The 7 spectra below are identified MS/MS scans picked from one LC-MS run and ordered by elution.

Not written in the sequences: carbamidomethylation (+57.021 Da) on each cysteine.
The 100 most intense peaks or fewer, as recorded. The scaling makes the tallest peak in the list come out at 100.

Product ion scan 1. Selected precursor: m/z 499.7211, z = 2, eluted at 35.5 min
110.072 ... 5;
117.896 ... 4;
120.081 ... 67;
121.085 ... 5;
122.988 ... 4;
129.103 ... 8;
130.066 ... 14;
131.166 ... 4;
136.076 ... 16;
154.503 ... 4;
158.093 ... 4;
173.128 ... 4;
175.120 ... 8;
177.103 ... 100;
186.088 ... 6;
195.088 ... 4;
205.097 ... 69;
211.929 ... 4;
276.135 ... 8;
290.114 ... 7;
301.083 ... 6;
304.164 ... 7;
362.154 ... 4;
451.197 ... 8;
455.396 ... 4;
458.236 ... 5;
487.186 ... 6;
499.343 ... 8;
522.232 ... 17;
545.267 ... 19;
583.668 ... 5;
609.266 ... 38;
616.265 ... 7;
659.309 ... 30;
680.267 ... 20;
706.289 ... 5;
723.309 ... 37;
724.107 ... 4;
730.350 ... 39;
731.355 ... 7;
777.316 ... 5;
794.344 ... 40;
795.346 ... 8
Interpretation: GFANSAM[Oxidation]ER [0.99]
Taxon: Homo sapiens; Residues the ladder does not order: G1-F2
Peaks accounted for:
m/z 120.081: immonium F
m/z 121.085: immonium F isotope
m/z 158.093: y1-NH3
m/z 175.120: y1
m/z 177.103: a2
m/z 186.088: int. AN
m/z 205.097: b2
m/z 276.135: b3
m/z 304.164: y2
m/z 362.154: y6++
m/z 451.197: y3
m/z 458.236: y4-CH4SO
m/z 522.232: y4
m/z 545.267: y5-CH4SO
m/z 609.266: y5
m/z 659.309: y6-CH4SO
m/z 706.289: y6-NH3
m/z 723.309: y6
m/z 730.350: y7-CH4SO
m/z 731.355: y7-CH4SO isotope
m/z 777.316: y7-NH3
m/z 794.344: y7
m/z 795.346: y7 isotope

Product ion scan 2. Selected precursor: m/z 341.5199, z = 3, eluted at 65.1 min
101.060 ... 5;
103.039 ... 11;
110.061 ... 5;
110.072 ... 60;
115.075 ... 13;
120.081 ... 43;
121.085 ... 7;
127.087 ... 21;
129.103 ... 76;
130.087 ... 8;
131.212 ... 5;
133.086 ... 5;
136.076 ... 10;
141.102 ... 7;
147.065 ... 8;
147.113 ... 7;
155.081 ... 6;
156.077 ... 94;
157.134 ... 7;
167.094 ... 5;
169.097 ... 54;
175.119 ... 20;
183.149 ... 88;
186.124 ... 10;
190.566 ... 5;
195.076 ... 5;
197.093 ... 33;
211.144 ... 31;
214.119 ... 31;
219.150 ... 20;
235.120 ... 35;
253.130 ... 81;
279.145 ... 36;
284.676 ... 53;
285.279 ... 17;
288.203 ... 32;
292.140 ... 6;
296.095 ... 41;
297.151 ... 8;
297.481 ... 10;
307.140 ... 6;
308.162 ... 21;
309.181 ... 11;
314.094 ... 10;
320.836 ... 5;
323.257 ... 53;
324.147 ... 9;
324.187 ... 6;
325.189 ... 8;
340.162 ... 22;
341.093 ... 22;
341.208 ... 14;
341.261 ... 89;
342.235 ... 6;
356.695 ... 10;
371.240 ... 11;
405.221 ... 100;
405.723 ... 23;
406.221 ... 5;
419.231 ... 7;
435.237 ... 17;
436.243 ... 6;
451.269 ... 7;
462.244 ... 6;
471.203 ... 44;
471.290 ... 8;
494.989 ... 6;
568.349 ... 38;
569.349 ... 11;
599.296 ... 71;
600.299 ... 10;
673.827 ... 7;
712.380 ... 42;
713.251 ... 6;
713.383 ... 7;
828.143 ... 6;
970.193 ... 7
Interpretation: VNPLKMSPH [0.99]
Taxon: Homo sapiens; Residues the ladder does not order: M6-S7
Peaks accounted for:
m/z 110.072: immonium H
m/z 156.077: y1
m/z 186.124: a2
m/z 197.093: b2-NH3
m/z 214.119: b2
m/z 235.120: y2-H2O
m/z 253.130: y2
m/z 325.189: int. NPL
m/z 356.695: y6++
m/z 405.221: y7++
m/z 405.723: y7++ isotope
m/z 406.221: y7++ 2nd isotope
m/z 462.244: y8++
m/z 471.203: y4
m/z 599.296: y5
m/z 600.299: y5 isotope
m/z 712.380: y6
m/z 713.383: y6 isotope

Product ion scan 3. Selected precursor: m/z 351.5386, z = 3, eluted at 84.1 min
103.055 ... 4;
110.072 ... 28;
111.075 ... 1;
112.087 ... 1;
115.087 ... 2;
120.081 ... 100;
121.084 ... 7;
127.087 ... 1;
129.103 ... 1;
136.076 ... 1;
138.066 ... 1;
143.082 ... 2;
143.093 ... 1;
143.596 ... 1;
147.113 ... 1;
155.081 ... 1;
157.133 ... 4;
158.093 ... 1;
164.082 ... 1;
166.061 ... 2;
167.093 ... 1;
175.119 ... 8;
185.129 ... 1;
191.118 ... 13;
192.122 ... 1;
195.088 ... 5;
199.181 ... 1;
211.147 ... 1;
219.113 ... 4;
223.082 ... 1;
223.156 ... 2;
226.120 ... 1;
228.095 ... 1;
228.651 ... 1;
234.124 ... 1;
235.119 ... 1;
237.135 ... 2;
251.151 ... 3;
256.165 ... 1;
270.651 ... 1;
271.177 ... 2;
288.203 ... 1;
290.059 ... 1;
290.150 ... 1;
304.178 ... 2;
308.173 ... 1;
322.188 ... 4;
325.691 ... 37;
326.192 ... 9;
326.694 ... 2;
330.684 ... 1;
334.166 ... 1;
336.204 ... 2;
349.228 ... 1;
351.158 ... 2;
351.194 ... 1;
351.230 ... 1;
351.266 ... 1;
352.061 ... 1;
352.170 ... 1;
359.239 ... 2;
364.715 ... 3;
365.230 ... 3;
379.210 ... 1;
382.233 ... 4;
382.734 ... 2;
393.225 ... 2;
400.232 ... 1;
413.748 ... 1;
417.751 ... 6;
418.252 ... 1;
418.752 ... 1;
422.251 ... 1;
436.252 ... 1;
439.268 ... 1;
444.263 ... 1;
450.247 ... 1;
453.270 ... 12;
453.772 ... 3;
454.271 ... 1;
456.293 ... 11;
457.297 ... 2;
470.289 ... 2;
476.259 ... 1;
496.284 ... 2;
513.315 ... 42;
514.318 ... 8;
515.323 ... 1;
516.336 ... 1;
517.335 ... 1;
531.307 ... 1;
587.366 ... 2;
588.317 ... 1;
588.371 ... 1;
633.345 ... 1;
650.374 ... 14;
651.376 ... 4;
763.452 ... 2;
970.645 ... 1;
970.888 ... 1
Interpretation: FAALHGPALR [0.99]
Taxon: Homo sapiens; Residues the ladder does not order: none
Peaks accounted for:
m/z 110.072: immonium H
m/z 111.075: immonium H isotope
m/z 112.087: immonium R-NH3
m/z 115.087: int. AA-CO
m/z 120.081: immonium F
m/z 121.084: immonium F isotope
m/z 127.087: int. GP-CO
m/z 143.082: int. AA
m/z 155.081: int. GP
m/z 157.133: int. AL-CO
m/z 158.093: y1-NH3
m/z 167.093: int. HG-CO
m/z 175.119: y1
m/z 185.129: int. AL
m/z 191.118: a2
m/z 192.122: a2 isotope
m/z 195.088: int. HG
m/z 219.113: b2
m/z 223.156: int. LH-CO
m/z 226.120: int. GPA
m/z 228.651: y4++
m/z 251.151: int. LH
m/z 256.165: int. AAL
m/z 270.651: b5++
m/z 271.177: y2-NH3
m/z 288.203: y2
m/z 290.150: b3
m/z 308.173: int. LHG
m/z 322.188: int. ALH
m/z 325.691: y6++
m/z 326.192: y6++ isotope
m/z 326.694: y6++ 2nd isotope
m/z 359.239: y3
m/z 379.210: int. ALHG
m/z 382.233: y7++
m/z 382.734: y7++ isotope
m/z 393.225: int. AALH
m/z 417.751: y8++
m/z 418.252: y8++ isotope
m/z 418.752: y8++ 2nd isotope
m/z 439.268: y4-NH3
m/z 453.270: y9++
m/z 453.772: y9++ isotope
m/z 454.271: y9++ 2nd isotope
m/z 456.293: y4
m/z 457.297: y4 isotope
m/z 496.284: y5-NH3
m/z 513.315: y5
m/z 514.318: y5 isotope
m/z 515.323: y5 2nd isotope
m/z 633.345: y6-NH3
m/z 650.374: y6
m/z 651.376: y6 isotope
m/z 763.452: y7

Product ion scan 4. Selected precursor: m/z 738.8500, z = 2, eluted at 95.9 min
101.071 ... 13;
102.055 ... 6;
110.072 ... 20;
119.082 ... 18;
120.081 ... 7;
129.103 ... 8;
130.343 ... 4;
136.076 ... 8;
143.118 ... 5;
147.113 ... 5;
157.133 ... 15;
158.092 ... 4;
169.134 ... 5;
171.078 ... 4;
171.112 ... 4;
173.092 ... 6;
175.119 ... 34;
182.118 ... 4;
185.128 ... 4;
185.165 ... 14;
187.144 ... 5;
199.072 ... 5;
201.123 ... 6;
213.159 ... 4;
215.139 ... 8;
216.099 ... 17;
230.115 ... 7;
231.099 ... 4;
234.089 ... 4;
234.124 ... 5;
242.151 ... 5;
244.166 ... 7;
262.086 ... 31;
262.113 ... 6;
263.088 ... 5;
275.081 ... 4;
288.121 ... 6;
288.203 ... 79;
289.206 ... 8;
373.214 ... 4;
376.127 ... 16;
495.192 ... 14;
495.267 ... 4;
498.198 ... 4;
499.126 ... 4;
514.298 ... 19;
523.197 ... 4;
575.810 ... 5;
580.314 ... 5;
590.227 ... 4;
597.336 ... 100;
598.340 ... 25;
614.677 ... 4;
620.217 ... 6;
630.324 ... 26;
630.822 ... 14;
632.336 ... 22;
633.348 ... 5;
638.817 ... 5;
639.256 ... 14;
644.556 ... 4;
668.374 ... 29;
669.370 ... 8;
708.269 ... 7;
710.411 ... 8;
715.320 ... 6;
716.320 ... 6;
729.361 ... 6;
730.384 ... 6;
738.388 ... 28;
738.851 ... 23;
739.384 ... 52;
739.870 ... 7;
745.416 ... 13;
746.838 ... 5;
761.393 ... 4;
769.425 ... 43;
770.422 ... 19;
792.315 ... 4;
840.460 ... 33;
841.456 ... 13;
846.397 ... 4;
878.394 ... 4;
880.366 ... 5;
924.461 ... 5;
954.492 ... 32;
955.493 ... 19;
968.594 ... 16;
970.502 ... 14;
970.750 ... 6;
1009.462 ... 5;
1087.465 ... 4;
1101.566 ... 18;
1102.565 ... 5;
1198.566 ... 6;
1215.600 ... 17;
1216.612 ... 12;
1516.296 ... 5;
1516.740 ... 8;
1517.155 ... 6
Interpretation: TCNFNATAPPDLR [0.99]
Taxon: Homo sapiens; Residues the ladder does not order: T1-C2, P9-D11
Peaks accounted for:
m/z 120.081: immonium F
m/z 158.092: y1-NH3
m/z 173.092: int. AT
m/z 175.119: y1
m/z 234.089: a2
m/z 262.086: b2
m/z 263.088: b2 isotope
m/z 275.081: int. CN
m/z 288.203: y2
m/z 289.206: y2 isotope
m/z 376.127: b3
m/z 523.197: b4
m/z 580.314: y5-NH3
m/z 597.336: y5
m/z 598.340: y5 isotope
m/z 620.217: b5-NH3
m/z 668.374: y6
m/z 708.269: b6
m/z 738.851: prec++
m/z 769.425: y7
m/z 770.422: y7 isotope
m/z 840.460: y8
m/z 841.456: y8 isotope
m/z 880.366: b8
m/z 954.492: y9
m/z 955.493: y9 isotope
m/z 1101.566: y10
m/z 1102.565: y10 isotope
m/z 1215.600: y11
m/z 1216.612: y11 isotope

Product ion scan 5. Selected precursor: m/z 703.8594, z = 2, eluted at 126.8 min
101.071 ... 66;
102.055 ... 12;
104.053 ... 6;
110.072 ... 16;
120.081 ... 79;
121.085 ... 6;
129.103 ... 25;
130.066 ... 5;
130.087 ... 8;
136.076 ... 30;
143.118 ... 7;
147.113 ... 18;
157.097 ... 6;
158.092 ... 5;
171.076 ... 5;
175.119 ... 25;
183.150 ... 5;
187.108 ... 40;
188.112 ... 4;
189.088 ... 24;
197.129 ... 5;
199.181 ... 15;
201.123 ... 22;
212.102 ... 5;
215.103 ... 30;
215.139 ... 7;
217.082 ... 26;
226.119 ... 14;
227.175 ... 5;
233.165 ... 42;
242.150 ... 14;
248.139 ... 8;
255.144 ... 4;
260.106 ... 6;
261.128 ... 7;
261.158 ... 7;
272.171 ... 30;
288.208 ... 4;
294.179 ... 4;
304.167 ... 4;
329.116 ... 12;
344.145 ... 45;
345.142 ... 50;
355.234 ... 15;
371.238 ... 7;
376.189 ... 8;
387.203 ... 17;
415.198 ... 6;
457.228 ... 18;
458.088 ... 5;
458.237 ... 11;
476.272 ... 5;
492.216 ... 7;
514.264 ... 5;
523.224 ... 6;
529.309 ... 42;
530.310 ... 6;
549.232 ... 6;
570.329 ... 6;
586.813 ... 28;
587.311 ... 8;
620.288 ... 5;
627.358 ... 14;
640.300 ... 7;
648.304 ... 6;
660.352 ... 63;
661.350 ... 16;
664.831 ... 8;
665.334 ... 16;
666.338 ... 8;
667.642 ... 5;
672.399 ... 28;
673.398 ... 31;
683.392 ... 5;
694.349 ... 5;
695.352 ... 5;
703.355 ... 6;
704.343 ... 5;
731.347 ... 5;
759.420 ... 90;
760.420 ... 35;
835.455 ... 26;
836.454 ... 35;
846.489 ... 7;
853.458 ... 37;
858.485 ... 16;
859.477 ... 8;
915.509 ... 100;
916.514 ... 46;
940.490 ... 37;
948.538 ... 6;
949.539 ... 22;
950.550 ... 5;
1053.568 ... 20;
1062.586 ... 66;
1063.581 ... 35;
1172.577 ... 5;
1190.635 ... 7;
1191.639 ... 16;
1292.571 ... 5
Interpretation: SEQFGVVMGTVPR [0.99]
Taxon: Homo sapiens; Residues the ladder does not order: S1-E2, G9-T10
Peaks accounted for:
m/z 101.071: immonium Q
m/z 102.055: immonium E
m/z 104.053: immonium M
m/z 120.081: immonium F
m/z 121.085: immonium F isotope
m/z 129.103: int. GV-CO
m/z 157.097: int. GV
m/z 158.092: y1-NH3
m/z 175.119: y1
m/z 189.088: a2
m/z 197.129: int. VP
m/z 201.123: int. TV
m/z 217.082: b2
m/z 255.144: y2-NH3
m/z 272.171: y2
m/z 304.167: int. FGV
m/z 345.142: b3
m/z 371.238: y3
m/z 387.203: int. GVVM
m/z 492.216: b4
m/z 529.309: y5
m/z 530.310: y5 isotope
m/z 549.232: b5
m/z 586.813: y11-H2O++
m/z 587.311: y11-H2O++ isotope
m/z 648.304: b6
m/z 660.352: y6
m/z 661.350: y6 isotope
m/z 695.352: prec-NH3++
m/z 759.420: y7
m/z 760.420: y7 isotope
m/z 858.485: y8
m/z 915.509: y9
m/z 916.514: y9 isotope
m/z 1062.586: y10
m/z 1063.581: y10 isotope
m/z 1190.635: y11

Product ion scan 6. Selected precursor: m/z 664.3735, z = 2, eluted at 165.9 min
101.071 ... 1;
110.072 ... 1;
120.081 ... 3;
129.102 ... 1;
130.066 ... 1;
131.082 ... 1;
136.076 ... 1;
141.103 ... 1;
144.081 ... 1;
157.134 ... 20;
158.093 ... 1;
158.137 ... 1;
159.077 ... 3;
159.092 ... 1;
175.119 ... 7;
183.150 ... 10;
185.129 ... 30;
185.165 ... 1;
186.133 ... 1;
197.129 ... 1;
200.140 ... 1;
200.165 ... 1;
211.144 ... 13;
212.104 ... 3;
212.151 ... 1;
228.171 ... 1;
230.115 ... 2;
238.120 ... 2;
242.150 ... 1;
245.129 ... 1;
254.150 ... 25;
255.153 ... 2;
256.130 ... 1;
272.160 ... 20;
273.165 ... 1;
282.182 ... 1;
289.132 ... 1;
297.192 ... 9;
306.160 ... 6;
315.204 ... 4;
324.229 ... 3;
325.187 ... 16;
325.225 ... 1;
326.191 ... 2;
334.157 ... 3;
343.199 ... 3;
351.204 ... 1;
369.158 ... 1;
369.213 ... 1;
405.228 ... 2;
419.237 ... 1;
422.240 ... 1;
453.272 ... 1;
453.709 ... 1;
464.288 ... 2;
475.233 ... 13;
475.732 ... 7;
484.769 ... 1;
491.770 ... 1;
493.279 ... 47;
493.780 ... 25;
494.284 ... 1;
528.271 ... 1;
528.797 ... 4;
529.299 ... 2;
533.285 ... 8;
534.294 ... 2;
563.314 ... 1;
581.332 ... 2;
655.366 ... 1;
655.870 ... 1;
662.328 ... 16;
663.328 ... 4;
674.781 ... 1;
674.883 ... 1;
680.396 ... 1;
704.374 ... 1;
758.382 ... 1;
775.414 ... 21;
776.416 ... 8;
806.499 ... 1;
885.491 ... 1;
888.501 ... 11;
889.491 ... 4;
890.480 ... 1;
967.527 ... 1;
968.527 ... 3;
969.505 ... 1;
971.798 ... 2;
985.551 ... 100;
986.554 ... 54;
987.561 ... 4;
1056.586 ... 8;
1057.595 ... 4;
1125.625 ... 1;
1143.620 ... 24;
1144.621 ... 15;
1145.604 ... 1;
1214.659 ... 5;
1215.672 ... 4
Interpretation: LASAPLLEQVMR [0.99]
Taxon: Homo sapiens; Residues the ladder does not order: none
Peaks accounted for:
m/z 101.071: immonium Q
m/z 131.082: int. AS-CO
m/z 157.134: a2
m/z 158.093: y1-NH3
m/z 158.137: a2 isotope
m/z 159.077: int. AS
m/z 175.119: y1
m/z 183.150: int. PL-CO
m/z 185.129: b2
m/z 186.133: b2 isotope
m/z 211.144: int. PL
m/z 212.104: int. ASA-H2O
m/z 230.115: int. ASA
m/z 238.120: int. SAP-H2O
m/z 254.150: b3-H2O
m/z 255.153: b3-H2O isotope
m/z 256.130: int. SAP
m/z 272.160: b3
m/z 273.165: b3 isotope
m/z 282.182: int. APL
m/z 289.132: y2-NH3
m/z 306.160: y2
m/z 315.204: a4
m/z 324.229: int. PLL
m/z 325.187: b4-H2O
m/z 326.191: b4-H2O isotope
m/z 343.199: b4
m/z 369.213: int. SAPL
m/z 405.228: y3
m/z 422.240: b5-H2O
m/z 453.272: int. PLLE
m/z 484.769: y8-NH3++
m/z 493.279: y8++
m/z 493.780: y8++ isotope
m/z 494.284: y8++ 2nd isotope
m/z 528.797: y9++
m/z 529.299: y9++ isotope
m/z 533.285: y4
m/z 534.294: y4 isotope
m/z 581.332: int. PLLEQ
m/z 655.366: prec-H2O++
m/z 655.870: prec-H2O++ isotope
m/z 662.328: y5
m/z 663.328: y5 isotope
m/z 680.396: int. PLLEQV
m/z 758.382: y6-NH3
m/z 775.414: y6
m/z 776.416: y6 isotope
m/z 888.501: y7
m/z 968.527: y8-NH3
m/z 985.551: y8
m/z 986.554: y8 isotope
m/z 987.561: y8 2nd isotope
m/z 1056.586: y9
m/z 1057.595: y9 isotope
m/z 1143.620: y10
m/z 1144.621: y10 isotope
m/z 1214.659: y11
m/z 1215.672: y11 isotope

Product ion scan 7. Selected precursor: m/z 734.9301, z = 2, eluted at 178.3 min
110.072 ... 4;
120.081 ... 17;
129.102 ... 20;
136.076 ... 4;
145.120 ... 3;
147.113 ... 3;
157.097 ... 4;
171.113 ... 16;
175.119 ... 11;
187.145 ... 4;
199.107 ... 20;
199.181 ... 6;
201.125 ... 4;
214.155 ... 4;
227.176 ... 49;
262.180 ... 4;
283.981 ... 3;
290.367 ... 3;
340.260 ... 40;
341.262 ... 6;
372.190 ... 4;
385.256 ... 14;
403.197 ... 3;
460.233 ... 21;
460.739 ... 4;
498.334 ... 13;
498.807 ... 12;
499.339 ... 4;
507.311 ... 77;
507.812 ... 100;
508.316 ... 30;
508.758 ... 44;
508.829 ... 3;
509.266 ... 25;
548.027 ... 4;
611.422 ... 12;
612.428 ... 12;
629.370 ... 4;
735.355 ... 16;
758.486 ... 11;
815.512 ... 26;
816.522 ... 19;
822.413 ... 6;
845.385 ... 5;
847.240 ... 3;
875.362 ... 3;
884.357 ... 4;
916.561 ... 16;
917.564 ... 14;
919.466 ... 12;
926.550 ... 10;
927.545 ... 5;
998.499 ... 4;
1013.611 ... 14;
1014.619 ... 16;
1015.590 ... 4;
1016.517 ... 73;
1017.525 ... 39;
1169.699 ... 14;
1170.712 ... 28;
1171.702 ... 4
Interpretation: [Carbamyl]-QKGVPTGFILPIR [0.90]
Taxon: Homo sapiens; Residues the ladder does not order: Q1-K2, G3-V4, P11-I12
Peaks accounted for:
m/z 120.081: immonium F
m/z 175.119: y1
m/z 385.256: y3
m/z 403.197: int. PTGF
m/z 498.334: y4
m/z 499.339: y4 isotope
m/z 507.311: y9++
m/z 611.422: y5
m/z 758.486: y6
m/z 815.512: y7
m/z 816.522: y7 isotope
m/z 916.561: y8
m/z 917.564: y8 isotope
m/z 1013.611: y9
m/z 1014.619: y9 isotope
m/z 1169.699: y11

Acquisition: The sample is from Homo sapiens. Sample conditions: method: Q Exactive, LC-MS/MS. Fragmentation: HCD.